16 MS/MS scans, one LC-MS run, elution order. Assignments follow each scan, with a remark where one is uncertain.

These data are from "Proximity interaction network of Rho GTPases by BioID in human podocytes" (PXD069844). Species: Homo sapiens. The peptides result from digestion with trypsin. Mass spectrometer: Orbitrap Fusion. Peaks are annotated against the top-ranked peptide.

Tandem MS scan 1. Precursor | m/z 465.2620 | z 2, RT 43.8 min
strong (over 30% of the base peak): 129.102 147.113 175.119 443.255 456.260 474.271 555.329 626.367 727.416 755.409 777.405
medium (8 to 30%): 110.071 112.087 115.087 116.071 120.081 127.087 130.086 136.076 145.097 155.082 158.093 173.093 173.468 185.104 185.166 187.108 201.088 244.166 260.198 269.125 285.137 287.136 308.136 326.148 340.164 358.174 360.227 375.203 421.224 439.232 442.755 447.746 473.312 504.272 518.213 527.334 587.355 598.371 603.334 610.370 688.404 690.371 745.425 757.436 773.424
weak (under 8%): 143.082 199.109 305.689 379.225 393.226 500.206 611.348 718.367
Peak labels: {"y1 +R": 175.12, "y3 +AE": 375.20, "y4 +V": 474.27, "y5 +L": 587.36, "y6 +T": 688.40, "y7 +G": 745.43, "b1 +(fo)-R": 185.10, "b4 +GTL": 456.26, "b5 +V": 555.33, "b6 +A": 626.37, "b7 +E": 755.41, "y1-NH3": 158.09, "y2-NH3": 287.14, "y3-NH3": 358.17, "y7-H2O": 727.42, "b3-NH3": 326.15, "b4-NH3": 439.23, "a5": 527.33, "a6": 598.37, "int AE-CO": 173.09, "int AE": 201.09, "R-NH3 immonium": 112.09}
Peptide: (fo)-RGTLVAER (confidence 90%)
Formula: C38H68N14O13; Precursor error: +0.4 ppm; Matched intensity: 49%; Taxon: Homo sapiens

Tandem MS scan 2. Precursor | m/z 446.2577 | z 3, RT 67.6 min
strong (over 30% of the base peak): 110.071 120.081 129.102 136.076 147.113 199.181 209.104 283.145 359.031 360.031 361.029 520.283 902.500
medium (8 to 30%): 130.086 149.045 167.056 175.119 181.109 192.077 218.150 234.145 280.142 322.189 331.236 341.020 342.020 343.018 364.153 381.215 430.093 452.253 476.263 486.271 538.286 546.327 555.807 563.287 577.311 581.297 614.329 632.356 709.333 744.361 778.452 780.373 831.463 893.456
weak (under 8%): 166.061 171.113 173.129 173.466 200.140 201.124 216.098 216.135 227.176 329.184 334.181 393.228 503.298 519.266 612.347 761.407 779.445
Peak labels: {"y1 +K": 147.11, "y2 +A": 218.15, "y3 +L": 331.24, "y5 +TN": 546.33, "y8 +GS(fo)L": 831.46, "y9 +A": 902.50, "y10++ +H": 520.28, "y11++ +A": 555.81, "y12++ +I": 612.35, "b2 +LI": 227.18, "y1-H2O": 129.10, "y1-NH3": 130.09, "y2-H2O": 200.14, "y2-NH3": 201.12, "a2": 199.18, "int AHA": 280.14, "int IAH": 322.19, "int LTN": 329.18, "int IAHA": 393.23, "H immonium": 110.07}
Peptide: LIAHAGS(fo)LTNLAK (confidence 45%) or LIAHAGSLT(fo)NLAK (confidence 20%)

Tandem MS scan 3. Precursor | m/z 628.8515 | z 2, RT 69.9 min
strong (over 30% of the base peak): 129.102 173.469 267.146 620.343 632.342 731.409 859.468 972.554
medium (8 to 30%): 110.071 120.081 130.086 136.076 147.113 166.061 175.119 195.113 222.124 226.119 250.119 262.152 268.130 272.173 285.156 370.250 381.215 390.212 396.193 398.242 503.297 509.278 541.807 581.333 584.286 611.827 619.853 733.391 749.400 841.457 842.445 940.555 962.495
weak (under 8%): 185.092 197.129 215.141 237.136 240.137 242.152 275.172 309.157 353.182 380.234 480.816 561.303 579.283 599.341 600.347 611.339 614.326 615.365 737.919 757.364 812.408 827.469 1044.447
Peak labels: {"y1 +R": 175.12, "y2 +S": 262.15, "y3 +Q": 390.21, "y4 +L": 503.30, "y5 +E": 632.34, "y6 +V": 731.41, "y7 +Q": 859.47, "y8 +L": 972.55, "b2 +(fo)-KQ": 285.16, "b3 +L": 398.24, "y5-H2O": 614.33, "y7-H2O": 841.46, "y7-NH3": 842.45, "y9-H2O++": 541.81, "b2-H2O": 267.15, "b2-NH3": 268.13, "b3-H2O": 380.23, "b3-NH3": 381.22, "b4-NH3": 509.28, "a1": 129.10, "a3": 370.25, "precursor-H2O++": 619.85, "precursor-NH3++": 620.34, "int QL": 242.15}
Peptide: (fo)-KQLQVELQSR (confidence 70%) or K(fo)QLQVELQSR (confidence 15%)
Taxon: Homo sapiens

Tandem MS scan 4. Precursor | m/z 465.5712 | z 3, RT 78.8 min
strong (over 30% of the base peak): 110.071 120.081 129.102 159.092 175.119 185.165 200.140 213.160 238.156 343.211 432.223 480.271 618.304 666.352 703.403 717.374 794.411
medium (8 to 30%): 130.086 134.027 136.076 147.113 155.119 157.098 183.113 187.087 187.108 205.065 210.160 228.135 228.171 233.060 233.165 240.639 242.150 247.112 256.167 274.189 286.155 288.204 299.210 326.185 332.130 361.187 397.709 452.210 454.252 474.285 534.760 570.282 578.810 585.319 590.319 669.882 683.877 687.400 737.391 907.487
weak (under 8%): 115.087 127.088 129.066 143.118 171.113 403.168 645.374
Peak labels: {"y1 +R": 175.12, "y3 +PA": 343.21, "y4 +H": 480.27, "y4++": 240.64, "y5 +W": 666.35, "y6 +A": 737.39, "y7 +G": 794.41, "y7++": 397.71, "y8 +I": 907.49, "y8++": 454.25, "y9++ +C(cm)": 534.76, "y10++ +A": 570.28, "b1 +(fo)-K": 157.10, "b2 +V": 256.17, "y3-NH3": 326.19, "b2-H2O": 238.16, "a1": 129.10, "a2": 228.17, "a3": 299.21, "int GA": 129.07, "int VA-CO": 143.12, "int VA": 171.11, "int AC(cm)-CO": 205.07, "int AC(cm)": 233.06, "int IGA": 242.15, "int VAC(cm)": 332.13, "int AC(cm)IG": 403.17, "int GAWH": 452.21, "H immonium": 110.07, "W immonium": 159.09}
Peptide: (fo)-KVAC(cm)IGAWHPAR (confidence 80%)

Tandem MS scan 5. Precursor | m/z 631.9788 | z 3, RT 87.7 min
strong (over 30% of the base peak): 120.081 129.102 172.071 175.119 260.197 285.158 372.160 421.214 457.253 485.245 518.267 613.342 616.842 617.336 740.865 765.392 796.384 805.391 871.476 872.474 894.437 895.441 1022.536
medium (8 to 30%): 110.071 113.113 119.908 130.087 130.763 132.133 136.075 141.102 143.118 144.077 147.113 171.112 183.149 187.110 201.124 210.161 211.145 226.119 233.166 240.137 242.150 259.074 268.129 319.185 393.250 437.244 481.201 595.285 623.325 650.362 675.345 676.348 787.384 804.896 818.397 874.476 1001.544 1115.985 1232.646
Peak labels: {"y1 +R": 175.12, "y5": 650.36, "y6 +D": 765.39, "y7 +E": 894.44, "y8 +K": 1022.54, "y10 +PI": 1232.65, "y10++": 616.84, "y12++ +SC(cm)": 740.87, "y13++ +Q": 804.90, "b2 +NG": 172.07, "b3 +L": 285.16, "y13-NH3++": 796.38, "b3-NH3": 268.13, "b14-NH3++": 787.38, "a2": 144.08, "int C(cm)PI": 372.16, "F immonium": 120.08, "y13++ 13C": 805.39, "y7 13C": 895.44}
Peptide: NGLQSC(cm)PIKEDSFLQR selected as M+1 (confidence 99%)
Formula: C80H129N23O28S; Matched intensity: 40%; Taxon: Homo sapiens

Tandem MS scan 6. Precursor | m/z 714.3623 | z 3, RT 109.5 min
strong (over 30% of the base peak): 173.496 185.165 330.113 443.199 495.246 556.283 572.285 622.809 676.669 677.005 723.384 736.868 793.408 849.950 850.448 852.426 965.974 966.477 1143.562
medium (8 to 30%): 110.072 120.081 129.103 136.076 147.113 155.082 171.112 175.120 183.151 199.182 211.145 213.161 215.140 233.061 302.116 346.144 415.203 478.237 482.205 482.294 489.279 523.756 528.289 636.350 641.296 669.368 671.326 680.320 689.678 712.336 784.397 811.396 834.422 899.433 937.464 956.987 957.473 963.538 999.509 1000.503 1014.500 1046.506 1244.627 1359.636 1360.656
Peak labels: {"y1 +R": 175.12, "y4 +SNL": 489.28, "y5 +F": 636.35, "y6 +S": 723.38, "y7 +E": 852.43, "y8++ +H": 495.25, "y9 +G": 1046.51, "y9++": 523.76, "y10 +P": 1143.56, "y10++": 572.29, "y11++ +T": 622.81, "y12 +D": 1359.64, "y12++": 680.32, "y13++ +I": 736.87, "y14++ +I": 793.41, "y15++ +L": 849.95, "y18++ +PGM(ox)": 1000.50, "b4": 443.20, "b5 +L": 556.28, "b6 +I": 669.37, "y7-H2O": 834.42, "y14-H2O++": 784.40, "a2": 211.15, "a4": 415.20, "a5": 528.29, "int PG": 155.08, "int PGM(ox)": 302.12, "H immonium": 110.07, "F immonium": 120.08, "y15++ 13C": 850.45}
Peptide: (fo)-IPGM(ox)LIIDTPGHESFSNLR (confidence 25%)

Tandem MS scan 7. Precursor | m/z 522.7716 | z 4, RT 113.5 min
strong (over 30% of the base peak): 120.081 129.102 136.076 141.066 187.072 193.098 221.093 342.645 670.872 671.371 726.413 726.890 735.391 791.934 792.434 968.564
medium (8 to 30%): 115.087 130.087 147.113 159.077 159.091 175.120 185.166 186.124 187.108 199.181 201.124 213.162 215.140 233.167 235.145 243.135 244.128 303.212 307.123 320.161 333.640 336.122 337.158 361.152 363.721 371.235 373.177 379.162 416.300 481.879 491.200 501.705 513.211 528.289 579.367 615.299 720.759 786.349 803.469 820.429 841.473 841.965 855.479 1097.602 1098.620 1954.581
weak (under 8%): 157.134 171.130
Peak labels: {"y1 +K": 147.11, "y2 +R": 303.21, "y3 +L": 416.30, "y4 +Y": 579.37, "y5++ +F": 363.72, "y6 +E": 855.48, "y7 +L": 968.56, "y8 +E": 1097.60, "y10++ +GK(cm)": 670.87, "y11++ +E": 735.39, "y12++ +L": 791.93, "y12+++": 528.29, "y13++ +V": 841.47, "b2 +AD": 187.07, "y1-H2O": 129.10, "y1-NH3": 130.09, "y11-NH3++": 726.89, "a2": 159.08, "int GYV": 320.16, "int DGY": 336.12, "int EGK(cm)": 373.18, "F immonium": 120.08, "Y immonium": 136.08, "y10++ 13C": 671.37, "y12++ 13C": 792.43}
Peptide: ADGYVLEGK(cm)ELEFYLRK (confidence 75%)

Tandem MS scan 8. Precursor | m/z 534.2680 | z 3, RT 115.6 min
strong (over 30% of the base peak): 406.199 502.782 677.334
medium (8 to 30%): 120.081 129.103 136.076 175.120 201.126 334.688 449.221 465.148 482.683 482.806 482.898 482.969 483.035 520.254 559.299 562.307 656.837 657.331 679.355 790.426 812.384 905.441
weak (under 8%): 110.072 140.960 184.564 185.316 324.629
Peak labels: {"y1 +R": 175.12, "y3 +IC(cm)": 449.22, "y4 +L": 562.31, "y5 +D": 677.33, "y6 +L": 790.43, "y7 +D": 905.44, "y10++ +NRH": 656.84, "b4": 559.30, "b6++ +HD": 406.20, "b8++ +LD": 520.25, "H immonium": 110.07, "F immonium": 120.08}
Peptide: (fo)-FLNRHDLDLIC(cm)R (confidence 85%)
Formula: C69H109N21O21S; Precursor error: -0.4 ppm; Matched intensity: 45%; Taxon: Homo sapiens

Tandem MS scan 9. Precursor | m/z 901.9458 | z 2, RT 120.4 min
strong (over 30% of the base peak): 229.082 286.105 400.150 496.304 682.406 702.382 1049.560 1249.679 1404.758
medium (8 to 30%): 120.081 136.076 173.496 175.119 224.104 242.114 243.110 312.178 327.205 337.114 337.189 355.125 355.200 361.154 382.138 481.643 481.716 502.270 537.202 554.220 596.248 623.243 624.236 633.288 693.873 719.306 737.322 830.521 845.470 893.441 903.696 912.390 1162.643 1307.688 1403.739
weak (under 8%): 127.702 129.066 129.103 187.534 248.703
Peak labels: {"y1 +R": 175.12, "y2 +H": 312.18, "y4 +AL": 496.30, "y6 +SV": 682.41, "y7 +Y": 845.47, "y9 +FG": 1049.56, "y10 +L": 1162.64, "y11 +S": 1249.68, "y13 +PG": 1403.74, "y13++": 702.38, "b2 +(fo)-EA": 229.08, "b3 +G": 286.11, "b4 +N": 400.15, "b6 +PG": 554.22, "y13-NH3++": 693.87, "b4-H2O": 382.14, "b6-NH3": 537.20, "b7-H2O": 623.24, "b7-NH3": 624.24, "b8-NH3": 737.32, "precursor-NH3++": 893.44, "int AG": 129.07, "int PGS-H2O": 224.10, "int PGS": 242.11, "int AGN": 243.11, "int PGSL": 355.20, "int PGSLF": 502.27, "F immonium": 120.08, "Y immonium": 136.08}
Peptide: (fo)-EAGNPGSLFGYSVALHR (confidence 90%)
Formula: C80H119N23O25; Precursor error: +1.3 ppm; Matched intensity: 75%; Taxon: Homo sapiens

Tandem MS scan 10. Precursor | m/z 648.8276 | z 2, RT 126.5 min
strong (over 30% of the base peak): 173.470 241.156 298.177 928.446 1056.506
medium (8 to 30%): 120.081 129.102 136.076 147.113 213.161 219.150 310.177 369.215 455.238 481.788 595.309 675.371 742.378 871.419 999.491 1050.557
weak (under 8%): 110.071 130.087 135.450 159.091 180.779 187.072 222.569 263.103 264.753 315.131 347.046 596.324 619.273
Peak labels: {"y1 +K": 147.11, "y2 +Y": 310.18, "y5 +GEV": 595.31, "y6 +F": 742.38, "y7 +E": 871.42, "y8 +G": 928.45, "y9 +A": 999.49, "y10 +G": 1056.51, "b2 +(fo)-VI": 241.16, "b3 +G": 298.18, "b4 +A": 369.22, "y1-H2O": 129.10, "y1-NH3": 130.09, "a2": 213.16, "int GE": 187.07, "int GAGE": 315.13, "F immonium": 120.08, "Y immonium": 136.08}
Peptide: (fo)-VIGAGEFGEVYK (confidence 90%)
Formula: C60H89N13O19; Precursor error: +0.7 ppm; Matched intensity: 67%

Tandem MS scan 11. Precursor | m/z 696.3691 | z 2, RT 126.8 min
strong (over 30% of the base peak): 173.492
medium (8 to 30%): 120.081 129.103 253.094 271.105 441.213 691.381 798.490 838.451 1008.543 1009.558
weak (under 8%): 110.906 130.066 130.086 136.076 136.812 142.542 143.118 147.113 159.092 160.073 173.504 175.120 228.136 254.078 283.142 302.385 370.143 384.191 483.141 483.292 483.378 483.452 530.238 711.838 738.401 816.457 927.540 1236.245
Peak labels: {"y1 +K": 147.11, "y6": 691.38, "y7 +F": 838.45, "b2 +(fo)-NQ": 271.11, "b3 +I": 384.19, "b4 +G": 441.21, "y1-H2O": 129.10, "y1-NH3": 130.09, "b2-H2O": 253.09, "b2-NH3": 254.08, "int PAN": 283.14, "F immonium": 120.08, "Y immonium": 136.08}
Peptide: (fo)-NQIGIFPANYVK (confidence 85%)
Formula: C65H98N16O18; Precursor error: -0.6 ppm; Matched intensity: 32%; Taxon: Homo sapiens

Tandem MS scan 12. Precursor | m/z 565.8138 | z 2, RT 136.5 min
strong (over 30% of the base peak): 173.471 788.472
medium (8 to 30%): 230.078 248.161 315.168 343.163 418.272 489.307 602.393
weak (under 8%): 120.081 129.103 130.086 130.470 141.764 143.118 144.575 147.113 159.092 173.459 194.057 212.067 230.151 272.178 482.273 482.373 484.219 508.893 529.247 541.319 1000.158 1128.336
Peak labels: {"y1 +K": 147.11, "y2 +T": 248.16, "y4 +AV": 418.27, "y5 +A": 489.31, "y6 +L": 602.39, "y7 +W": 788.47, "b2 +(fo)-SN": 230.08, "b3 +I": 343.16, "b4 +W": 529.25, "y1-H2O": 129.10, "y1-NH3": 130.09, "y2-H2O": 230.15, "b2-H2O": 212.07, "a3": 315.17, "W immonium": 159.09}
Peptide: (fo)-SNIWLAAVTK (confidence 85%)
Formula: C52H83N13O15; Precursor error: -0.1 ppm; Matched intensity: 51%; Taxon: Homo sapiens

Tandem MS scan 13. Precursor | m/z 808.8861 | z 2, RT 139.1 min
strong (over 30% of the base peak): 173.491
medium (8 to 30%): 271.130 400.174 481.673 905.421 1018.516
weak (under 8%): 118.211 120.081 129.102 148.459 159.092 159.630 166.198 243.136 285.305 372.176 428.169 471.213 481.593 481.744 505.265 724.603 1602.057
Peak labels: {"y5": 505.27, "y9": 905.42, "y10 +L": 1018.52, "b2 +(fo)-EL": 271.13, "b3 +E": 400.17, "b4 +A": 471.21, "y1-H2O": 129.10, "a2": 243.14, "a3": 372.18}
Peptide: (fo)-ELEAQLDDAVAEASK (confidence 40%)

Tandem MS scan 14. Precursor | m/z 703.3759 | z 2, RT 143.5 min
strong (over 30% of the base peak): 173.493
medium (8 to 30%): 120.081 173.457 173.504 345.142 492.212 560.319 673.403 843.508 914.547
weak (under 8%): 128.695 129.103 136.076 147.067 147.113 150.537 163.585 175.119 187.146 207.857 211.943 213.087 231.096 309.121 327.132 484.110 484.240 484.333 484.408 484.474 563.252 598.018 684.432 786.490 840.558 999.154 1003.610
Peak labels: {"y1 +R": 175.12, "y5": 560.32, "y6 +L": 673.40, "y7 +I": 786.49, "y8 +G": 843.51, "y9 +A": 914.55, "b2 +(fo)-TT": 231.10, "b3 +N": 345.14, "b4 +F": 492.21, "b5 +A": 563.25, "b2-H2O": 213.09, "b3-H2O": 327.13, "F immonium": 120.08}
Peptide: (fo)-TTNFAGILSQGLR (confidence 85%)
Formula: C61H100N18O20; Precursor error: +0.8 ppm; Matched intensity: 40%; Taxon: Homo sapiens

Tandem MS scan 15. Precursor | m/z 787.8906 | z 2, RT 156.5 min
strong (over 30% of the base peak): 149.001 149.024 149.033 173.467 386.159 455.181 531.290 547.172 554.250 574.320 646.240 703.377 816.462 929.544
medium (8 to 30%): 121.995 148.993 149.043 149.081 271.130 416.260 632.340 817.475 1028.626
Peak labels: {"y4": 416.26, "y5 +D": 531.29, "y6 +T": 632.34, "y7 +A": 703.38, "y8 +L": 816.46, "y9 +L": 929.54, "y10 +V": 1028.63, "b2 +(fo)-LE": 271.13, "b3 +D": 386.16, "b4 +C(cm)": 547.17, "b5 +V": 646.24}
Peptide: (fo)-LEDC(cm)VLLATDVAAR (confidence 90%)
Formula: C66H111N17O25S; Precursor error: +0.6 ppm; Matched intensity: 47%; Taxon: Homo sapiens

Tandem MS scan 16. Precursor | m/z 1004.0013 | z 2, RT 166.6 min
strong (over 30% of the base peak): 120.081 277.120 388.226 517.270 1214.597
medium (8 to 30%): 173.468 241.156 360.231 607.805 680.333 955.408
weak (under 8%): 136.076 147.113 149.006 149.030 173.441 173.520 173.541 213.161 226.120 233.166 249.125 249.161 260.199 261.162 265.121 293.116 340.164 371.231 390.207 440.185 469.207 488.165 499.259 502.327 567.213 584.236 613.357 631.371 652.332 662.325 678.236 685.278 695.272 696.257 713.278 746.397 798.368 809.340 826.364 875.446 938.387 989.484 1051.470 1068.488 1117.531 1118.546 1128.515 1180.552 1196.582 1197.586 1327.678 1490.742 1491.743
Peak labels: {"y1 +K": 147.11, "y2 +L": 260.20, "y4 +LE": 502.33, "y5 +E": 631.37, "y6 +D": 746.40, "y7 +E": 875.45, "y8 +N": 989.48, "y10 +PQ": 1214.60, "y10++": 607.81, "y11 +I": 1327.68, "y12 +Y": 1490.74, "b2 +(fo)-VL": 241.16, "b3 +F": 388.23, "b4 +E": 517.27, "b5 +Y": 680.33, "y3-H2O": 371.23, "y5-H2O": 613.36, "y10-H2O": 1196.58, "b4-H2O": 499.26, "b5-H2O": 662.33, "a2": 213.16, "a3": 360.23, "int PQ": 226.12, "int LF-CO": 233.17, "int FE-CO": 249.13, "int LF": 261.16, "int EY-CO": 265.12, "int FE": 277.12, "int EY": 293.12, "int PQN": 340.16, "int LFE": 390.21, "int FEY": 440.19, "int PQNE": 469.21, "int NEDE": 488.17, "int PQNED": 584.24, "int PQNEDE": 713.28, "F immonium": 120.08, "Y immonium": 136.08, "y12 13C": 1491.74}
Peptide: (fo)-VLFEYIPQNEDELELK (confidence 90%)
Formula: C92H139N19O31; Precursor error: -0.2 ppm; Matched intensity: 87%; Taxon: Homo sapiens